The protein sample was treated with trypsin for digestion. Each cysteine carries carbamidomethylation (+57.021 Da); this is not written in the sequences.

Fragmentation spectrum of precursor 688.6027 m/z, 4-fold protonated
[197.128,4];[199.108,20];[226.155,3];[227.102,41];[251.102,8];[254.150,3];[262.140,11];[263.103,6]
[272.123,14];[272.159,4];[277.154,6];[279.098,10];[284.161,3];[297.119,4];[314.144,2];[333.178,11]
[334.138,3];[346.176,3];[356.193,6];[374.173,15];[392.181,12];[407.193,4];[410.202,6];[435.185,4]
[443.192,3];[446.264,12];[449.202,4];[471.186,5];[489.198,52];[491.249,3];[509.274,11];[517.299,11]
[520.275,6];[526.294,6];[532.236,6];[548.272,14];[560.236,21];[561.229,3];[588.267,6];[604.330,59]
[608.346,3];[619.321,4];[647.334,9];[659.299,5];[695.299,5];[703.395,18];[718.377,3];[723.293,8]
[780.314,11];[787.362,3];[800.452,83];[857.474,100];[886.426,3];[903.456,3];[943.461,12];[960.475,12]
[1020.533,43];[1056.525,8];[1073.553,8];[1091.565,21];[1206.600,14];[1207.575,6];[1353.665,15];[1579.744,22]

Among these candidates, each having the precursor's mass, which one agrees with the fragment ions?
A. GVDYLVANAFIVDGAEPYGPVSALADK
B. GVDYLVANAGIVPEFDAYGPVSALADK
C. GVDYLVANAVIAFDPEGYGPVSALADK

B
For the b and y ions, the match counts are 16 for A, 21 for B and 17 for C.

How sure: confident
Marked peaks: 197.128 = int VP; 199.108 = int PE-CO; 227.102 = int PE; 251.102 = int DY-CO; 254.150 = int GPV; 262.140 = y2; 263.103 = int FD; 272.123 = b3; 272.159 = int SAL; 277.154 = int YL; 279.098 = int DY; 284.161 = int PVS; 314.144 = int ANAG; 333.178 = y3; 334.138 = int FDA; 356.193 = int VANA; 374.173 = int PEF; 392.181 = int DYL; 407.193 = a4; 435.185 = b4; 446.264 = y4; 489.198 = int PEFD; 491.249 = int VDYL; 517.299 = y5; 520.275 = a5; 548.272 = b5; 560.236 = int PEFDA; 604.330 = y6; 647.334 = b6; 703.395 = y7; 718.377 = b7; 723.293 = int PEFDAY; 800.452 = y8; 857.474 = y9; 886.426 = b9-NH3; 903.456 = b9; 943.461 = b10-NH3; 960.475 = b10; 1020.533 = y10; 1056.525 = b11-NH3; 1073.553 = b11; 1091.565 = y11; 1206.600 = y12; 1353.665 = y13; 1579.744 = y15